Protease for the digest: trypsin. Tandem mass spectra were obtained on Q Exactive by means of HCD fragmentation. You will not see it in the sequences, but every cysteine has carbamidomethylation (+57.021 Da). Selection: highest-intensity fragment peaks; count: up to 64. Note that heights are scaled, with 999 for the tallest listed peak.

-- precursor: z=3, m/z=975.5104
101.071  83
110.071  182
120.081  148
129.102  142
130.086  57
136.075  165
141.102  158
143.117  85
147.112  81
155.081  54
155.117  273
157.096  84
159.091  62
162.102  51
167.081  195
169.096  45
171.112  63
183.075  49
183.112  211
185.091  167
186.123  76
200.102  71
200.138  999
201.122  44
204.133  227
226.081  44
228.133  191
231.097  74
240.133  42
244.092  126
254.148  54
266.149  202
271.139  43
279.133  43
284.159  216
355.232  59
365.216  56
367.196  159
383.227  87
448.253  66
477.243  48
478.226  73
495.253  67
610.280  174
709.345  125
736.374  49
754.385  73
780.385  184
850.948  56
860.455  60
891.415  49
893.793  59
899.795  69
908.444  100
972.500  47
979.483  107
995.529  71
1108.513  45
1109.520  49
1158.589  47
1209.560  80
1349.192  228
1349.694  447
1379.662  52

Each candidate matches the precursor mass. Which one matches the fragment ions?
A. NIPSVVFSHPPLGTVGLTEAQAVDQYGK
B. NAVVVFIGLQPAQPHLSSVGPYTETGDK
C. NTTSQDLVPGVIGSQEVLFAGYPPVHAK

Final answer: A, NIPSVVFSHPPLGTVGLTEAQAVDQYGK. b and y ions matched in the spectrum: 15 for A, 1 for B and 1 for C.

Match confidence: 0.99
Fragment matches:
Imm-Q 101.071
Imm-H 110.071
Imm-F 120.081
y1-H2O 129.102
y1-NH3 130.086
Imm-Y 136.075
LG-CO internal 143.117
y1 147.112
VG internal 157.096
PS-H2O internal 167.081
LG internal 171.112
TV-H2O internal 183.112
PS internal 185.091
y2-H2O 186.123
AQ internal 200.102
a2 200.138
TV internal 201.122
y2 204.133
b2 228.133
TE internal 231.097
DQ internal 244.092
PSV-H2O internal 266.149
AQA internal 271.139
PSV internal 284.159
PPLG internal 365.216
y3 367.196
PSVV internal 383.227
y4-H2O 477.243
y4-NH3 478.226
y4 495.253
y5 610.280
y6 709.345
y7 780.385
y8-NH3 891.415
y26+++ 899.795
y8 908.444
y19++ 972.500
y9 979.483
y10 1108.513
y10 M+1 1109.520
b11-NH3 1158.589
y11 1209.560
y26++ 1349.192
y26++ M+1 1349.694
y13 1379.662